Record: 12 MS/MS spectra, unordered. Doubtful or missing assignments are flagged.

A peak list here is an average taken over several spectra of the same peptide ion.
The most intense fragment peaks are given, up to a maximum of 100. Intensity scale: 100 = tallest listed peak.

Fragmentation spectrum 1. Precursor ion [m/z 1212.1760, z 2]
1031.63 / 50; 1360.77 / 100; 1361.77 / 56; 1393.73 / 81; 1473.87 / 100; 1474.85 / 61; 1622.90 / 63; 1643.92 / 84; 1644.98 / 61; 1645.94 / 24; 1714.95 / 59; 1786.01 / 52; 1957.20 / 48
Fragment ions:
y12: 1360.77
y13: 1473.87
y15: 1643.92
y16: 1714.95
y17: 1786.01
b11: 1393.73
y12 13C: 1361.77
y13 13C: 1474.85
y15 13C: 1644.98
Match: (itraq8)-YGLAAGILSQDIDLINTVSR, highly likely, 90%
Calculated monoisotopic mass: 2422.3374 Da | Backbone bonds with an ion: 6 of 19 | Order taken from the database: Y1-L3, G6-I7, S9-D11, I12-R20

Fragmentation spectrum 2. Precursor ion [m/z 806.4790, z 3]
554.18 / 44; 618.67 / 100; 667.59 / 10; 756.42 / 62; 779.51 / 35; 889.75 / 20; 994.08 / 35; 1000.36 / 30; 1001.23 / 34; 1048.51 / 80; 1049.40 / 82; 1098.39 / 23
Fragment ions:
y6: 756.42
b4(2+): 554.18
b5(2+): 618.67
b12(2+): 1001.23
Match: (itraq8)-QLK(itraq8)QELLEAIEPLER, highly likely, 90%
Calculated monoisotopic mass: 2416.4151 Da | Backbone bonds with an ion: 4 of 14 | Order taken from the database: Q1-Q4, L6-A9, I10-P12, L13-R15

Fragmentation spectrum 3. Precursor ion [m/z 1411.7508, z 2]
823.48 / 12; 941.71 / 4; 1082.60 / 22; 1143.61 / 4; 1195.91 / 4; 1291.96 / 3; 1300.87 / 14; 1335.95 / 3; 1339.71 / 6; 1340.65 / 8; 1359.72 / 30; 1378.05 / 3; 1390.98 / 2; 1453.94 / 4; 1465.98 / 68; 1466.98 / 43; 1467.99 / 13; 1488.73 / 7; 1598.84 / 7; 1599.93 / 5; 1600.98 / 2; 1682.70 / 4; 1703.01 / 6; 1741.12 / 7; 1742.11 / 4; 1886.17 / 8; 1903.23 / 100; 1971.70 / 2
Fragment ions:
y5: 823.48
y8: 1465.98
y10: 1741.12
b7: 1082.60
b11: 1903.23
y7-NH3: 1335.95
b9-H2O: 1339.71
b9-NH3: 1340.65
b11-NH3: 1886.17
a6: 941.71
y8 13C: 1466.98
y10 13C: 1742.11
Match: (itraq8)-GVC(cam)SNFLC(cam)DLK(itraq8)PGDEAK(itraq8), highly likely, 90%
Calculated monoisotopic mass: 2821.4871 Da | Backbone bonds with an ion: 4 of 16 | Order taken from the database: G1-L7, C8-D9, L10-K11, G13-K17

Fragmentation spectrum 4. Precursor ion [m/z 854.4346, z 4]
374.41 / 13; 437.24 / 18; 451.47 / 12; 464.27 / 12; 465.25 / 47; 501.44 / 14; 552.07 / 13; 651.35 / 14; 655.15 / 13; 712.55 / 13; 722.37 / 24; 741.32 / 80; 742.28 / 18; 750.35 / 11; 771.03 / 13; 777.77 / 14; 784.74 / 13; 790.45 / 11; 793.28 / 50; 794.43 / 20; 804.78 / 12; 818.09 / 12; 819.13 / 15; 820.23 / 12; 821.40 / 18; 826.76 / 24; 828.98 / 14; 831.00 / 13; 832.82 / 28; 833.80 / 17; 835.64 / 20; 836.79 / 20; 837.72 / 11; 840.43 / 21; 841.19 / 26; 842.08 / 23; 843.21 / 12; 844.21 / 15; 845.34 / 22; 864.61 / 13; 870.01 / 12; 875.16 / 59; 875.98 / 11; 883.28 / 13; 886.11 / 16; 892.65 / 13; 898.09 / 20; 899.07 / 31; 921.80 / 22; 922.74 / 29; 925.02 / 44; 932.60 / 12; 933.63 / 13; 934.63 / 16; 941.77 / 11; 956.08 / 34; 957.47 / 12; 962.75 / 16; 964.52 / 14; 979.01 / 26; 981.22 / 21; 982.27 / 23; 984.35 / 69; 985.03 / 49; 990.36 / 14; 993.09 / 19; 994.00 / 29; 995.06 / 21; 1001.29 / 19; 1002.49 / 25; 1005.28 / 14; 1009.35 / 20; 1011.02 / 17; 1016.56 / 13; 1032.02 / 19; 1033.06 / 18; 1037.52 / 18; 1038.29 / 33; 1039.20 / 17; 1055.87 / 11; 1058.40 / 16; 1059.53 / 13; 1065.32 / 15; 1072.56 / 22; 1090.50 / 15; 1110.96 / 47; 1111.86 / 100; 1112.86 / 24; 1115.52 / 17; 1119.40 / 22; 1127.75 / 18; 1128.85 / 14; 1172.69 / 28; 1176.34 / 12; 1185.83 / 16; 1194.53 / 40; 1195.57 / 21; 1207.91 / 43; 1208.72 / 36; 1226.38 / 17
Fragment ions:
y3: 437.24
y4: 552.07
y5: 651.35
y6: 722.37
y7: 793.28
y8: 864.61
y10: 1072.56
y11: 1185.83
y14(2+): 771.03
y16(2+): 875.16
y18(2+): 981.22
y20(2+): 1110.96
y20(3+): 741.32
y22(2+): 1226.38
y28(3+): 984.35
b1: 465.25
b5: 790.45
b7: 964.52
b9: 1194.53
b18(2+): 1115.52
b20(2+): 1207.91
y7 13C: 794.43
b9 13C: 1195.57
Match: (itraq8)-C(cam)PGGNSSTEPYIVAHNQLLAHAAAVDVYR, almost certain, 99%
Calculated monoisotopic mass: 3413.7093 Da | Backbone bonds with an ion: 16 of 28 | Order taken from the database: P2-N5, T8-E9, P10-Y11, I12-V13, A14-H15, N16-L18, V27-R29

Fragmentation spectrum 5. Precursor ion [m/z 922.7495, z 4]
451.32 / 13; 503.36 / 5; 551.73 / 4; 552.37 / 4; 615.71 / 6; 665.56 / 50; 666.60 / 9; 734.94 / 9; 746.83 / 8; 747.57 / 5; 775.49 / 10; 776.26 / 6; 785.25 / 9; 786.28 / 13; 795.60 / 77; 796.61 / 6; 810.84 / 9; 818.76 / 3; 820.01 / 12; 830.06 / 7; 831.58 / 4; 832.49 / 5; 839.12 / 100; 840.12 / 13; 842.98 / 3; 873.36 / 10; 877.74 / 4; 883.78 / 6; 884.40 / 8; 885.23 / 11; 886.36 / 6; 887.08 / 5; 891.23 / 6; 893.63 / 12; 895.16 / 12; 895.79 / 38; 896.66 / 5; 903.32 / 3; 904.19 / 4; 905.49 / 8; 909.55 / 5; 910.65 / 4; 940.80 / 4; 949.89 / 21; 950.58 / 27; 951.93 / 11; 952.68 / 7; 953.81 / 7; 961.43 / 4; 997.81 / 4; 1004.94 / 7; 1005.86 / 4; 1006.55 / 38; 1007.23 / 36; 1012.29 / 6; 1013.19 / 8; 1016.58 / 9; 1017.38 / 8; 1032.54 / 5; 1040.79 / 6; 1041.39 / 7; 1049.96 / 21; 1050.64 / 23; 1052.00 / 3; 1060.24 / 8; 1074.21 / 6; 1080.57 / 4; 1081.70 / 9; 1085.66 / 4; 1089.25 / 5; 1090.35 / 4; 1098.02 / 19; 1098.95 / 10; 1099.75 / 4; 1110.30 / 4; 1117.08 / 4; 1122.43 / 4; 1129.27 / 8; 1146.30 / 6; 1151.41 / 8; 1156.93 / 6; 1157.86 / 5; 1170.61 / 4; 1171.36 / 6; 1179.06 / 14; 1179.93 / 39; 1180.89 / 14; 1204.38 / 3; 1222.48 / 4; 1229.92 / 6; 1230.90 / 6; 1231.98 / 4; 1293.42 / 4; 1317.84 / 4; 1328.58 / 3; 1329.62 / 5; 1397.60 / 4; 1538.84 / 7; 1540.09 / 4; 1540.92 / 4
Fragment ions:
y1: 451.32
y19(2+): 1179.93
b2: 503.36
b11(2+): 665.56
y5-H2O or b13(2+): 775.49
Match: (itraq8)-VVSVGDGIAQVYGLN(deam)EIQAGEMVLFAN(deam)GVK(itraq8), less likely, 35%; alternatively (itraq8)-VVSVGDGIAQ(deam)VYGLNEIQAGEMVLFAN(deam)GVK(itraq8), less likely, 25%; alternatively (itraq8)-VVSVGDGIAQVYGLNEIQ(deam)AGEMVLFAN(deam)GVK(itraq8), less likely, 20%; alternatively something unlisted, less likely, 20%

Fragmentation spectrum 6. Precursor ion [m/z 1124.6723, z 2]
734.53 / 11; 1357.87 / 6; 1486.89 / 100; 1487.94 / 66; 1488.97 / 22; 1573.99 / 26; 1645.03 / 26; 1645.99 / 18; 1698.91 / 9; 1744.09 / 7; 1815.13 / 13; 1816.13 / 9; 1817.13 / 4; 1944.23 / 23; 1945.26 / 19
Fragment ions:
y4: 734.53
y12: 1486.89
y13: 1573.99
y14: 1645.03
y15: 1744.09
y16: 1815.13
b15: 1698.91
y12 13C: 1487.94
y14 13C: 1645.99
y16 13C: 1816.13
Match: (itraq8)-EAVASPPTTVVSAALVK(itraq8), highly likely, 90%
Calculated monoisotopic mass: 2247.3300 Da | Backbone bonds with an ion: 7 of 16 | Order taken from the database: P6-A13, A14-L15, V16-K17

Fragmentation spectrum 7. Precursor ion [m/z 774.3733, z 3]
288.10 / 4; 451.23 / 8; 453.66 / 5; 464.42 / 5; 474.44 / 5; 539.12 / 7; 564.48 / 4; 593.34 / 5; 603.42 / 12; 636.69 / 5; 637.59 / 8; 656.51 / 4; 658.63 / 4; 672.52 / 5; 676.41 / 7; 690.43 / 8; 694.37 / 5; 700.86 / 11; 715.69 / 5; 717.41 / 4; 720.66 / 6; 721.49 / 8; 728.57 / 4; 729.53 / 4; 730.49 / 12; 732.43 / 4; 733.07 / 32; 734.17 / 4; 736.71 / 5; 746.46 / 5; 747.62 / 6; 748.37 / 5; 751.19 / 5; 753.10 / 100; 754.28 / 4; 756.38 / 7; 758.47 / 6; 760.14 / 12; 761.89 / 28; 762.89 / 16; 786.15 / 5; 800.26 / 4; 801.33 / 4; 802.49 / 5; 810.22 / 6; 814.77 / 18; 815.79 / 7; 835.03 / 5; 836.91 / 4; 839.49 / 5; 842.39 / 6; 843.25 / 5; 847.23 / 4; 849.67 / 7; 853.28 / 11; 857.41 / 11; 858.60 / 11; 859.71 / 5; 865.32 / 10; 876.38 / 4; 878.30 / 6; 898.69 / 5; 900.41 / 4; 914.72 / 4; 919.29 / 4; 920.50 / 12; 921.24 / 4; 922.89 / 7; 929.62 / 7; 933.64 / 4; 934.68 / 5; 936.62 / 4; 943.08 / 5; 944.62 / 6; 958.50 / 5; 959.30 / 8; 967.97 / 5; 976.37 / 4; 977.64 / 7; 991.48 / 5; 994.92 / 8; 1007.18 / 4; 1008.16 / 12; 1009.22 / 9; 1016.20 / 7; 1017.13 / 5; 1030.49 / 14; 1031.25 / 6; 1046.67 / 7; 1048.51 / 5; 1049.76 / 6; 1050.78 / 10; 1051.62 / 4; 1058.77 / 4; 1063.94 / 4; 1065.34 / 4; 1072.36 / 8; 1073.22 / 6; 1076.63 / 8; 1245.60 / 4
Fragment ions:
y5: 593.34
y6: 694.37
y7: 857.41
y10: 1245.60
b7: 977.64
b8: 1076.63
b9(2+): 603.42
b11(2+): 733.07
b12(2+): 814.77
b13(2+): 865.32
b16(2+): 1030.49
b14-H2O(2+): 920.50
Match: (itraq8)-DTTLNGAVEQMYTEMASR, highly likely, 90%
Calculated monoisotopic mass: 2320.0982 Da | Backbone bonds with an ion: 7 of 17 | Order taken from the database: D1-A7, Q10-M11, E14-A16, S17-R18

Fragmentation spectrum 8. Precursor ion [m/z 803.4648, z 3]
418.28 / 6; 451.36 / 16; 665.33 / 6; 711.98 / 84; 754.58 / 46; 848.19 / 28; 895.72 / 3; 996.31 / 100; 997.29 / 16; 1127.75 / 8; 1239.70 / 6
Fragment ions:
y4: 418.28
y12: 1239.70
b12(2+): 996.31
Match: (itraq8)-FVWK(itraq8)PLAEIANLAAQE, about even, 60%; alternatively something unlisted, about even, 40%

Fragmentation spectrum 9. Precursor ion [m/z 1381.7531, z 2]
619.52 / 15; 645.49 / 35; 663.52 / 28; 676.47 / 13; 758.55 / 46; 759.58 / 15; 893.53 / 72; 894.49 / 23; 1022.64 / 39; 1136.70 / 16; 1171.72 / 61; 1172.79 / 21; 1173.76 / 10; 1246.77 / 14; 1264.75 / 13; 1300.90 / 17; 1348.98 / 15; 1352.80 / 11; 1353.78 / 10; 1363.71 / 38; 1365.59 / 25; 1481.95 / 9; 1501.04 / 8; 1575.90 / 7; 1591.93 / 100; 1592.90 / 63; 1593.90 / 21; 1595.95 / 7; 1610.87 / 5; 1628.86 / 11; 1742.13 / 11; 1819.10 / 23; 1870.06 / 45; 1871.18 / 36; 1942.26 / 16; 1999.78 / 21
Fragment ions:
y8: 893.53
y9: 1022.64
y15: 1591.93
y17: 1819.10
b4: 663.52
b9: 1171.72
b16: 1870.06
y11-NH3: 1246.77
b4-H2O: 645.49
b5-H2O: 758.55
b13-H2O: 1481.95
b14-NH3: 1610.87
b5-H2O 13C: 759.58
y8 13C: 894.49
b9 13C: 1172.79
y15 13C: 1592.90
b16 13C: 1871.18
Match: (itraq8)-LSGTLPANIGALSQLEAFSLEGNR, highly likely, 90%
Calculated monoisotopic mass: 2761.4917 Da | Backbone bonds with an ion: 5 of 23 | Order taken from the database: L1-T4, L5-A7, N8-I9, G10-L15, A17-R24

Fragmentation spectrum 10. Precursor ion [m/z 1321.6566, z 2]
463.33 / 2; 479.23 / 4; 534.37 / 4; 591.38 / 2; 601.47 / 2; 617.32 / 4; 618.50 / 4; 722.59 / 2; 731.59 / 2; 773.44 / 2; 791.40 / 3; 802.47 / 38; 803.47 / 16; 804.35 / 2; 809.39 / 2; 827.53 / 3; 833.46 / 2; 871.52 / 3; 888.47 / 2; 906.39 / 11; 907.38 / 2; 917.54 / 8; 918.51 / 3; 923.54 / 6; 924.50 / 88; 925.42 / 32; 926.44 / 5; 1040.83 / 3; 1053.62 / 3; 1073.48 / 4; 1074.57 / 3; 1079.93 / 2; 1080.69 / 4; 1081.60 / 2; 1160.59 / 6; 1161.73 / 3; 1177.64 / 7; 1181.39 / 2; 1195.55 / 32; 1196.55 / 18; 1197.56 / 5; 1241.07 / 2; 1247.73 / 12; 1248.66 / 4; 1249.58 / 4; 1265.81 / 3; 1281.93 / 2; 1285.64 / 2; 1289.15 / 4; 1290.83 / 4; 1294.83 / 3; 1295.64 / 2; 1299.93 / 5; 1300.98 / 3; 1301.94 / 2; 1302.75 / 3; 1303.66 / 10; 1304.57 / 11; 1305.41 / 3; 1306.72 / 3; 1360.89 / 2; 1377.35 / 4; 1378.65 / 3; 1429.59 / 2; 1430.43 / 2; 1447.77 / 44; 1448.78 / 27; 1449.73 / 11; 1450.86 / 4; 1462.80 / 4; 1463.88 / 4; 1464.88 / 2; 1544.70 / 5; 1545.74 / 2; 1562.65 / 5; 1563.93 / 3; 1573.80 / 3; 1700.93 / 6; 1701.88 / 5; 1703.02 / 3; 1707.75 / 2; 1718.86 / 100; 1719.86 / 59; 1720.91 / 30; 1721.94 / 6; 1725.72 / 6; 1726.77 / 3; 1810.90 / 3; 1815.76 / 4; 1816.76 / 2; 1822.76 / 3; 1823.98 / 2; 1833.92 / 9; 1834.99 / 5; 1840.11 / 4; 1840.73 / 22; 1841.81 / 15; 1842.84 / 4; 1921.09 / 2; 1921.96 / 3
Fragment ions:
y7: 802.47
y8: 917.54
y10: 1073.48
y11: 1160.59
y12: 1247.73
y14: 1447.77
y17: 1718.86
y18: 1833.92
b2: 463.33
b3: 534.37
b6: 809.39
b7: 924.50
b9: 1080.69
b10: 1195.55
b17: 1840.73
y15-H2O: 1544.70
y17-H2O: 1700.93
b4-H2O: 617.32
b6-H2O: 791.40
b7-H2O: 906.39
b10-H2O: 1177.64
b12-NH3: 1378.65
y7 13C: 803.47
y8 13C: 918.51
b7 13C: 925.42
y10 13C: 1074.57
b9 13C: 1081.60
y11 13C: 1161.73
b10 13C: 1196.55
y12 13C: 1248.66
y14 13C: 1448.78
y17 13C: 1719.86
y18 13C: 1834.99
b17 13C: 1841.81
Match: (itraq8)-SAATSSN(deam)GVDSLSSGVDALQISDR, almost certain, 99%
Calculated monoisotopic mass: 2641.2986 Da | Backbone bonds with an ion: 11 of 23 | Order taken from the database: S1-A2, T4-S6, G8-V9, S11-L12, G15-V16, A18-R24

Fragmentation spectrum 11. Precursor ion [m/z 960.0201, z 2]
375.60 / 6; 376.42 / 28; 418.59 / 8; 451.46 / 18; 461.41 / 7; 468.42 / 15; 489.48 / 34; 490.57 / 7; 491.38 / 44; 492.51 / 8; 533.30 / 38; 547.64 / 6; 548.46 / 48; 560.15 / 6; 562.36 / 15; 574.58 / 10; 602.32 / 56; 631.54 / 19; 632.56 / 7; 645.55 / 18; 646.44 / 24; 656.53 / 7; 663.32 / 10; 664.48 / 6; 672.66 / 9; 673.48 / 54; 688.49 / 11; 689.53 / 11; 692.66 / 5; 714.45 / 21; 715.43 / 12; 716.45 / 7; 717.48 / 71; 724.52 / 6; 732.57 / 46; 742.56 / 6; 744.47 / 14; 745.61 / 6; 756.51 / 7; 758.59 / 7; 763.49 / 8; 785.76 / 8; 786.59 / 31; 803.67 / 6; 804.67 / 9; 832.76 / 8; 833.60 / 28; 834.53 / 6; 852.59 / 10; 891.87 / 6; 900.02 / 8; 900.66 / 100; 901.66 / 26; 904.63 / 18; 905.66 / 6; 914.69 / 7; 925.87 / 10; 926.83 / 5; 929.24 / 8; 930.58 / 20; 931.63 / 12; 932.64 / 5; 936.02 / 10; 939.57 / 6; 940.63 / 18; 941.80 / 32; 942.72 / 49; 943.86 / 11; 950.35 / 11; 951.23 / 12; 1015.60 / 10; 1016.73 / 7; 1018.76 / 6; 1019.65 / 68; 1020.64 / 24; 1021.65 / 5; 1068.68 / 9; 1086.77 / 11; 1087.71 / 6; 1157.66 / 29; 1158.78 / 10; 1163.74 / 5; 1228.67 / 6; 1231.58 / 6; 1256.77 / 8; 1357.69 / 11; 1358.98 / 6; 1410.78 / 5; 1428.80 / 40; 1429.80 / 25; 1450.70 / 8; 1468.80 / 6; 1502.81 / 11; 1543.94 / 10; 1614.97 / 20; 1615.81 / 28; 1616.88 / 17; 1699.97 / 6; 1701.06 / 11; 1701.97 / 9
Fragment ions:
y1: 451.46
y4: 756.51
y6: 900.66
y7: 1015.60
y8: 1086.77
y9: 1157.66
y10: 1256.77
y11: 1357.69
y12: 1428.80
y13: 1543.94
b1: 376.42
b2: 491.38
b3: 562.36
b4: 663.32
b6: 833.60
b7: 904.63
b8: 1019.65
b10: 1163.74
b13: 1468.80
y8-H2O: 1068.68
y12-H2O: 1410.78
y13-H2O(2+): 763.49
b4-H2O: 645.55
b5-H2O: 744.47
precursor-H2O(2+): 951.23
b2 13C: 492.51
b4 13C: 664.48
b5-H2O 13C: 745.61
b6 13C: 834.53
y6 13C: 901.66
b7 13C: 905.66
y7 13C: 1016.73
b8 13C: 1020.64
y8 13C: 1087.71
y9 13C: 1158.78
y12 13C: 1429.80
Match: (itraq8)-ADATVAADGSGTFK(itraq8), almost certain, 99%
Calculated monoisotopic mass: 1918.0257 Da | Backbone bonds with an ion: 10 of 13 | Order taken from the database: G9-S10, G11-F13

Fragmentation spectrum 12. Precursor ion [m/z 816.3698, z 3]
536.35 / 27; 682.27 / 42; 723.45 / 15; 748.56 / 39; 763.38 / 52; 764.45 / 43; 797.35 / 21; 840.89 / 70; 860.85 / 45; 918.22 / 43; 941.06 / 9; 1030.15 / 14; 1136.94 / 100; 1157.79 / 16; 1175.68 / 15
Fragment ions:
y4: 536.35
b8: 1175.68
b10(2+): 682.27
b17(2+): 1136.94
y13-H2O(2+): 797.35
Match: (itraq8)-DGFPDPIEGMDSC(cam)WDVFR, about even, 60%; alternatively something unlisted, about even, 40%

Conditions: The sample was taken from Arabidopsis thaliana. The method of fragmentation was CID. Fragment m/z values are accurate only to about 0.5.